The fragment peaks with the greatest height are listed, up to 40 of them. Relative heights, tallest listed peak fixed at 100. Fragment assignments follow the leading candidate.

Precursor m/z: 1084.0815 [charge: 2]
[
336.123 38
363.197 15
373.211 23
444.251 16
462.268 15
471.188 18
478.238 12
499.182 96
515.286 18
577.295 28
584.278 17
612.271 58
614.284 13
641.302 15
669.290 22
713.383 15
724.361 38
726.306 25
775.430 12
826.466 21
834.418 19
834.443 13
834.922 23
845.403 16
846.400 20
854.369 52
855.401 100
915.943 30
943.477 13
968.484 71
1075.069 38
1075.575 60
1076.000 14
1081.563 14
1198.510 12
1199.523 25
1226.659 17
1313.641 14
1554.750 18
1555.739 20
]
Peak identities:
373.211 → y3+ +PEK
444.251 → y4+ +A
515.286 → y5+ +A
943.477 → y9+
1226.659 → y12+ +GLI
713.383 → b6+
826.466 → b7+ +I
855.401 → y8-NH3+
1075.069 → precursor-H2O++
1075.575 → precursor-NH3++
Call: EKLNLDIDGLIADLEAAPEK [0.90]
Formula: C95H159N23O34
Calculated mass: 2166.1420 Da
Intensity explained: 29%
Cleavages seen: 7 of 19
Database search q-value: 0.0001
Measured neutral mass: 2166.148 Da
Probably mixed in: DGYYIGGQC(cam)AIIMFDVTSR, charge 2, m/z 1083.50; its peaks: b3+ 336.123, y3+ 363.197, y4+ 462.268, b4+ 499.182, y5+ 577.295, b5+ 612.271, b6+ 669.290, y6+ 724.361, b8+ 854.369, y14+ 1554.750

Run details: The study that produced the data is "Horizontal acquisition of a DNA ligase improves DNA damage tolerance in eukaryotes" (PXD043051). Sampled organism(s): Adineta vaga. Experimental condition: material: whole animal soluble protein extract. The digest was prepared with trypsin. Measurements were performed with timsTOF Pro as the instrument.